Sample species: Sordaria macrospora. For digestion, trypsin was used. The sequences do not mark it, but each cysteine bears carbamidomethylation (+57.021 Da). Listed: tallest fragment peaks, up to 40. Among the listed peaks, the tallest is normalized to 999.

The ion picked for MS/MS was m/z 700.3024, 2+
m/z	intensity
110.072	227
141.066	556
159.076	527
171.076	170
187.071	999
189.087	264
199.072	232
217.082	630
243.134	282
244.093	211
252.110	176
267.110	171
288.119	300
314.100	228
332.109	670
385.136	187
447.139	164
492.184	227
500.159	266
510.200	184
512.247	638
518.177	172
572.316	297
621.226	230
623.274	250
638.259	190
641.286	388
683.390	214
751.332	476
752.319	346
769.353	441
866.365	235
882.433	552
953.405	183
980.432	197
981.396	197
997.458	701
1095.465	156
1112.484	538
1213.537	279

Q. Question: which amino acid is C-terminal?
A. That is leucine or isoleucine (L/I).

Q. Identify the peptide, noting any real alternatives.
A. ADTDDLQEHNEL (firm, 99%)

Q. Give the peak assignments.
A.
187.071	b2
997.458	y8
332.109	internal DTD
512.247	y4
217.082	internal DT
882.433	y7
1112.484	y9
159.076	a2
751.332	y6-18
769.353	y6
641.286	y5
752.319	y6-17
288.119	b3
243.134	y2-18
1213.537	y10
500.159	b5-18
189.087	internal DT-28
623.274	y5-18
199.072	internal DT-18
314.100	internal DTD-18
110.072	imm. H
244.093	internal NE
980.432	y8-17
385.136	b4-18
252.110	internal HN
518.177	b5
267.110	internal EH
447.139	internal DTDD
1095.465	y9-17

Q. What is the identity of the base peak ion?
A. The ion observed at m/z 187.071 is b2. It represents the first 2 residues (AD), charge 1+.

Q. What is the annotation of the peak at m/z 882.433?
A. Identity of m/z 882.433: y7 - the last 7 residues (LQEHNEL), charge 1+.

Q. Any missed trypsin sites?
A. Missed cleavages: none.

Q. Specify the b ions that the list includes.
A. b2, b3 and b5.